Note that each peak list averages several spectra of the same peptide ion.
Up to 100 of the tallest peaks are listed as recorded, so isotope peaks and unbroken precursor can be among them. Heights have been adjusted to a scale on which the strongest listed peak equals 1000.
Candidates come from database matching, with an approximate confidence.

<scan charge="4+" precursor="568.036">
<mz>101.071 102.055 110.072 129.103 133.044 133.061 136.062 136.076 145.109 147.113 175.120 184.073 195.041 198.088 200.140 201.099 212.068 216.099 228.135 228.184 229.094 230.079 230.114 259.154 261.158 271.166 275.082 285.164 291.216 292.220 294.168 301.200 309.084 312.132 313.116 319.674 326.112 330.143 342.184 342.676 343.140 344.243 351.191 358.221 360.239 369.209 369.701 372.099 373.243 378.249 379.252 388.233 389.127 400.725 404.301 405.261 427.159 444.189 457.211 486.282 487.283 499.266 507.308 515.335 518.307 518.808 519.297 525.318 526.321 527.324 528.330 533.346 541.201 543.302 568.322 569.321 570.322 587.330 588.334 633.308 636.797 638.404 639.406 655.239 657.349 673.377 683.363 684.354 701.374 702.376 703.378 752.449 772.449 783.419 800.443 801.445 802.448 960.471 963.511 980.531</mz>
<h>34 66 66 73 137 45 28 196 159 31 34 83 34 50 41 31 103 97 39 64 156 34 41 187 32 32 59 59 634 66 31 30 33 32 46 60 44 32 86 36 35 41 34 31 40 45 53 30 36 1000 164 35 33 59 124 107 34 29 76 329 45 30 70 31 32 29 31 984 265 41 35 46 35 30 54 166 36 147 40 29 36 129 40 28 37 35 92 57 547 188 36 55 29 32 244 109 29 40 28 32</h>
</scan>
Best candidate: [+144.1021]-NINTNVC[+57.0215]NNTNNNLFSK[+144.1021] (firm)
Modifications: an iTRAQ 4-plex tag on the N-terminus, carbamidomethylation on C7 and an iTRAQ 4-plex tag on K17 | Elemental formula: C88[13C]6H153N29[15N]2O32S | Calculated mass: 2268.1161 Da | Stretches of unproven order: I2-N3, N8-T10
Fragment ions: immonium C(cam) = 133.044 | cleaved tag = 145.109 | int. NT-H2O = 198.088 | int. IN-CO = 200.140 | int. NN-CO = 201.099 | int. NT = 216.099 | int. IN = 228.135 | int. NN = 229.094 | b1 = 259.154 | int. LF = 261.158 | int. C[+57.0215]N = 275.082 | y1 = 291.216 | y1 M+1 = 292.220 | int. NTN-H2O = 312.132 | int. NTN = 330.143 | int. NNL = 342.184 | int. NNN = 343.140 | a2 = 344.243 | y2-H2O = 360.239 | y2 = 378.249 | y2 M+1 = 379.252 | int. C[+57.0215]NN = 389.127 | int. NNTN = 444.189 | b3 = 486.282 | b3 M+1 = 487.283 | y3-H2O = 507.308 | y3 = 525.318 | y3 M+1 = 526.321 | y3 M+2 = 527.324 | b4 = 587.330 | b4 M+1 = 588.334 | y4 = 638.404 | y4 M+1 = 639.406 | a5 = 673.377 | b5-H2O = 683.363 | b5-NH3 = 684.354 | b5 = 701.374 | b5 M+1 = 702.376 | b5 M+2 = 703.378 | y5 = 752.449 | a6 = 772.449 | b6-NH3 = 783.419 | b6 = 800.443 | b6 M+1 = 801.445 | b6 M+2 = 802.448 | b7 = 960.471 | y7-NH3 = 963.511 | y7 = 980.531

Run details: The sample was prepared from Plasmodium falciparum. These are HCD spectra.